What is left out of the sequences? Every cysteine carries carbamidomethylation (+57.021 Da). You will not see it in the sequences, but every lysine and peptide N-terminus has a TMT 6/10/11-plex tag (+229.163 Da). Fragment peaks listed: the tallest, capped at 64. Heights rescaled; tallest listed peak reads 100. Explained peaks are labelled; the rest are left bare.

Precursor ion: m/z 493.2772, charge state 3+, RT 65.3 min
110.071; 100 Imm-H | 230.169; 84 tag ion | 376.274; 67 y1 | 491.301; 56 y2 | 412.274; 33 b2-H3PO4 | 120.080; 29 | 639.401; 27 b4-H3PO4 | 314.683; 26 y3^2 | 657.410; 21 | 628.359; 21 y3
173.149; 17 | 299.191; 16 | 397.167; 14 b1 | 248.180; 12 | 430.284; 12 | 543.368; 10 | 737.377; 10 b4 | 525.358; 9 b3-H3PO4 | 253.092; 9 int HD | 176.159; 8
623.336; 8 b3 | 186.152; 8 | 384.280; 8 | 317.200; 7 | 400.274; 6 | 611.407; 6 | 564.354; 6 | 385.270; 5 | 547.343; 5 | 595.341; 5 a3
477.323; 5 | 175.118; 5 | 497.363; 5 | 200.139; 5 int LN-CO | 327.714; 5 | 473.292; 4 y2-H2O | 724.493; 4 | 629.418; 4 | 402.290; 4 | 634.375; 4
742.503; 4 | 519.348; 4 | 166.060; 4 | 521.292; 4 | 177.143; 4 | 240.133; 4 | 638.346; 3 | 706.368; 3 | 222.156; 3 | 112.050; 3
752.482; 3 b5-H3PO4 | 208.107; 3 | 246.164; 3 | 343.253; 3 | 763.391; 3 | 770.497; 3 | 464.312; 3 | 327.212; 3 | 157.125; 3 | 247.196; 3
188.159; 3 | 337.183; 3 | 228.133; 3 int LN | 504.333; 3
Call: S(ph)LLNIHDK [high]
Calculated mass: 1476.8107 Da
Bonds covered: 6 of 7
Protein match: Coiled-coil domain-containing protein 14 (CCDC14, Q49A88)
Protein positions: 670-677
Species: Homo sapiens

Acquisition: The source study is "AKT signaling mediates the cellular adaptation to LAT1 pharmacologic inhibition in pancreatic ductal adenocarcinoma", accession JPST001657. The sample material stems from Homo sapiens. For digestion, trypsin was used. Mass spectrometer used: Q Exactive.